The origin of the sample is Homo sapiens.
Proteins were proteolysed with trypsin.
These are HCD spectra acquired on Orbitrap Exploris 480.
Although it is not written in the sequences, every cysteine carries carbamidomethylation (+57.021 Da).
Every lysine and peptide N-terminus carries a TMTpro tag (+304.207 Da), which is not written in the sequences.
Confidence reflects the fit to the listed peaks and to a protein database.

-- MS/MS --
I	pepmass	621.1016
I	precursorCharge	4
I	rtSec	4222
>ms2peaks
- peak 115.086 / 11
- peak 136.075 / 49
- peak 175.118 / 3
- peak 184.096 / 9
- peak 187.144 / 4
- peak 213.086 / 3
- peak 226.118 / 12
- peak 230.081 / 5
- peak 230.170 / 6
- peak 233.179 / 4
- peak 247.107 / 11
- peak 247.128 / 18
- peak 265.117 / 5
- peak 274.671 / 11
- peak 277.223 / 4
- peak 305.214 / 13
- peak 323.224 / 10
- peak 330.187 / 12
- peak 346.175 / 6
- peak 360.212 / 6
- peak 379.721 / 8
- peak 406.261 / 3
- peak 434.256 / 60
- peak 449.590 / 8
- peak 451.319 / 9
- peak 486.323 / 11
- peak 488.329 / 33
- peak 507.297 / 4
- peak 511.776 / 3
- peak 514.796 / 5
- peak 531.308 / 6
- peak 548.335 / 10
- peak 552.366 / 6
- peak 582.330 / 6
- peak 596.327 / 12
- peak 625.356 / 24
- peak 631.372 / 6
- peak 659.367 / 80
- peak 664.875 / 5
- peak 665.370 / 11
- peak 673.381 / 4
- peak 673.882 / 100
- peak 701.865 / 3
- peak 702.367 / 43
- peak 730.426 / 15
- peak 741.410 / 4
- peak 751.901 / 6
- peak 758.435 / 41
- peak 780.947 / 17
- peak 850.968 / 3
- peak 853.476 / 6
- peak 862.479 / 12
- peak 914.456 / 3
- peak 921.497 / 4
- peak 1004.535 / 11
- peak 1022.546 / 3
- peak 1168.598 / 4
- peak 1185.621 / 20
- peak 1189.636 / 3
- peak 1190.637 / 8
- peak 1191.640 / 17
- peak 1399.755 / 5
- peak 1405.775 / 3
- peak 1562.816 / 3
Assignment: EPQVYTLPPSRDELTK
Estimated confidence: almost certain
Modified residues: only the fixed ones | Chemical formula: C99[13C]14H183N23[15N]4O34 | Theoretical neutral mass: 2480.3772 Da | Explained intensity: 61% | Cleavages seen: 10 of 15 | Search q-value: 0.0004 | Order not fixed by the main ion series: P9-L14
Peak identities:
y1: 451.32
y2: 552.37
y8^2: 625.36
y9^2: 673.88
y9^3: 449.59
y10^2: 730.43
y11^2: 780.95
y12^2: 862.48
b1: 434.26
b2: 531.31
b3: 659.37
b4: 758.44
b5: 921.50
b6: 1022.55
y9-H2O^2: 664.88
y9-NH3^2: 665.37
y12-H2O^2: 853.48
b4-NH3: 741.41
b6-H2O: 1004.54
a1: 406.26
a3: 631.37
int PQ: 226.12
int YT-H2O: 247.11
int YT: 265.12
immonium Y: 136.08
cleaved tag: 305.21